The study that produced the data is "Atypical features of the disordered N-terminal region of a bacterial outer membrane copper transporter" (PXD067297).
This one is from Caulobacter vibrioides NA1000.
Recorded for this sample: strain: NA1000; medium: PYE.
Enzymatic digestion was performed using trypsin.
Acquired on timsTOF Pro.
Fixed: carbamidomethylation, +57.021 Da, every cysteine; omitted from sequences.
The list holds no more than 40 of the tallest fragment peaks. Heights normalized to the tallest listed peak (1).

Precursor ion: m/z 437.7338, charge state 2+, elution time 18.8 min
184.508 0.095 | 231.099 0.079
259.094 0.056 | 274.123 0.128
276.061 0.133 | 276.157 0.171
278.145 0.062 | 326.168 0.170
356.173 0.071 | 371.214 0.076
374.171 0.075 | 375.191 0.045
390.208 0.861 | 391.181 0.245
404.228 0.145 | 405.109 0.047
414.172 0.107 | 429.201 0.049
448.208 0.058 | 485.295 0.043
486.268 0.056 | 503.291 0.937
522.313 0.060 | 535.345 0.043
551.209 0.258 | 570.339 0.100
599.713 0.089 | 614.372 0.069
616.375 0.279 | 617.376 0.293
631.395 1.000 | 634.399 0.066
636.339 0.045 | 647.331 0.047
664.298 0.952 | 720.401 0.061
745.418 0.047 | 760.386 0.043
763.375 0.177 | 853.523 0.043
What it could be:
  EEILGSAR (confidence 0.99)
Modifications: none
Elemental formula: C36H63N11O14
Calculated mass: 873.4556 Da
Precursor mass error: -2.9 ppm
Matched intensity: 31%
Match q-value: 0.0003
Species: Caulobacter vibrioides
Order taken from the database: G5-R8
Assignments: y4 = 390.208; y5 +L = 503.291; y6 +I = 616.375; y7 +E = 745.418; b2 +EE = 259.094; y5-NH3 = 486.268; a2 = 231.099